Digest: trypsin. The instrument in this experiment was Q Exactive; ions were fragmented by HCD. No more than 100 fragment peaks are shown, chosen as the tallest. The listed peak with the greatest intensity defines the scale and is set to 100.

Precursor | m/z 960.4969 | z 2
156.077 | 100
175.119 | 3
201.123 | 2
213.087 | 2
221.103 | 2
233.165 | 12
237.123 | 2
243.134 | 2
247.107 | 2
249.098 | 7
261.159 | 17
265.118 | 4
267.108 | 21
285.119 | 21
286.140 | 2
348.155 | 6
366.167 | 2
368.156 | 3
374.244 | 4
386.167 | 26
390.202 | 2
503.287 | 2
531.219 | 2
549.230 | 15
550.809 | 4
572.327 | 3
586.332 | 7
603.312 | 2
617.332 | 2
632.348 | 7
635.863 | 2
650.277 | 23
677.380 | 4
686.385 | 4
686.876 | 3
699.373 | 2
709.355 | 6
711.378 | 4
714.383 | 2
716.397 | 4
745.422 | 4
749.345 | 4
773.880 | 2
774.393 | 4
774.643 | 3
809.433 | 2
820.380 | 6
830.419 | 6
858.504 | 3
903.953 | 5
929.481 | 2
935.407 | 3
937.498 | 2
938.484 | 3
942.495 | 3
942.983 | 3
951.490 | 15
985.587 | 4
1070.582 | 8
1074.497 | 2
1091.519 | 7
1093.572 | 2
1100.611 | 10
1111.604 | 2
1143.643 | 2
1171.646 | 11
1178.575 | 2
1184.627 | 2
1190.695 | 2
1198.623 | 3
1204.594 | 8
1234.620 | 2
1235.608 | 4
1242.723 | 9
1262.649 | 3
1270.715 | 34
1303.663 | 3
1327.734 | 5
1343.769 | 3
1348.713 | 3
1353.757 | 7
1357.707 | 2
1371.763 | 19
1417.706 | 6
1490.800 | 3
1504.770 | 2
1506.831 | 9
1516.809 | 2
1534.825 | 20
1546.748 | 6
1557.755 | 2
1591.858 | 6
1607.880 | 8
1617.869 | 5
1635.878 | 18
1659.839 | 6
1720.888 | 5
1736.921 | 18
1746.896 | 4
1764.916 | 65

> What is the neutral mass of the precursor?
Applying (m/z − 1.00728) × 2 yields 1918.979 Da.

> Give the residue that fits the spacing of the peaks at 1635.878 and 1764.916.
A difference of 129.038 is observed; it matches glutamate (E), residue mass 129.043.

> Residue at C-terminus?
H, that is, histidine.

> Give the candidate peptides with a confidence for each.
IFLENVIRDAVTYTEH (99%)

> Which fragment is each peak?
156.08 y1, 201.12 internal VT, 233.17 a2, 237.12 internal TY-CO, 243.13 internal LE, 247.11 internal TY-H2O, 261.16 b2, 265.12 internal TY, 267.11 y2-H2O, 285.12 y2, 286.14 internal DAV, 348.16 internal TYT-H2O, 366.17 internal TYT, 368.16 y3-H2O, 374.24 b3, 386.17 y3, 390.20 internal FLE, 503.29 b4, 531.22 y4-H2O, 549.23 y4, 550.81 b9²⁺, 586.33 b10²⁺, 617.33 b5, 635.86 b11²⁺, 650.28 y5, 677.38 b12-H2O²⁺, 686.39 b12²⁺, 699.37 b6-NH3, 709.36 y12²⁺, 716.40 b6, 749.35 y6, 773.88 y13²⁺, 809.43 b14-H2O²⁺, 820.38 y7, 830.42 y14²⁺, 903.95 y15²⁺, 935.41 y8, 951.49 p-H2O²⁺, 985.59 b8, 1091.52 y9, 1100.61 b9, 1171.65 b10, 1204.59 y10, 1242.72 a11, 1270.72 b11, 1303.66 y11, 1343.77 a12, 1353.76 b12-H2O, 1371.76 b12, 1417.71 y12, 1506.83 a13, 1516.81 b13-H2O, 1534.83 b13, 1546.75 y13, 1607.88 a14, 1617.87 b14-H2O, 1635.88 b14, 1659.84 y14, 1736.92 a15, 1746.90 b15-H2O, 1764.92 b15

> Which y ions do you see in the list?
y1, y2, y3, y4, y5, y6, y7, y8, y9, y10, y11, y12, y13, y14 and y15.

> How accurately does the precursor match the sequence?
+0.2 ppm, based on a calculated m/z of 960.4967.

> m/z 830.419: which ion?
The peak at m/z 830.419 is assigned to y14²⁺, which represents the last 14 residues (LENVIRDAVTYTEH), charge 2+.